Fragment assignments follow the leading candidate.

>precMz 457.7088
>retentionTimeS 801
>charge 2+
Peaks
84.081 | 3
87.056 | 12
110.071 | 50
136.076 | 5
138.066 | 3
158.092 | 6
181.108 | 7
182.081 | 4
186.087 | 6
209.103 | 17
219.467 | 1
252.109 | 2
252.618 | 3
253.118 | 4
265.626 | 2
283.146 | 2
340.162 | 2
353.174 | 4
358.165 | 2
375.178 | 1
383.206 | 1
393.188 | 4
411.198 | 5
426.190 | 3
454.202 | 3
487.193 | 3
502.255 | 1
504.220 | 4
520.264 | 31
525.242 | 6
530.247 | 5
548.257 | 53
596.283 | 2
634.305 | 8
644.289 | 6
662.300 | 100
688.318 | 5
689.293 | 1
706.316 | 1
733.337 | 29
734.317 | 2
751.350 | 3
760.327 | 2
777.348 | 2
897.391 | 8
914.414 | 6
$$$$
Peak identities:
* 662.30 = b6
* 548.26 = b5
* 110.07 = H immonium
* 520.26 = a5
* 733.34 = b7
* 209.10 = b2
* 87.06 = N immonium
* 634.31 = a6
* 181.11 = a2
* 158.09 = NA-CO internal
* 186.09 = NA internal
* 644.29 = b6-H2O
* 914.41 = precursor
* 411.20 = b4
* 136.08 = Y immonium
* 530.25 = b5-H2O
* 393.19 = b4-H2O
* 504.22 = y4
* 253.12 = y2
* 182.08 = y1
* 454.20 = TTHN internal
* 487.19 = y4-NH3
* 252.11 = HN internal
* 265.63 = b5-H2O²⁺
* 358.17 = b7-H2O²⁺
* 340.16 = TTH internal
* 777.35 = y7
* 760.33 = y7-NH3
* 383.21 = a4
* 689.29 = y6-NH3
* 706.32 = y6
Interpretation: HATTHNAY [99%]
Modifications: none
Chemical formula: C39H55N13O13
Error: -1.3 ppm
Explained intensity: 89%
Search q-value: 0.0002
Protein's organism: Homo sapiens
Precursor neutral mass: 913.403 Da

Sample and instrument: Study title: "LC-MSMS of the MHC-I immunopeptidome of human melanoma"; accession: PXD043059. Source species: Homo sapiens. Recorded for this sample: extract: MHC class I immunoprecipitated peptides. No protease step here; the peptides were measured undigested. Spectra from orbitrap.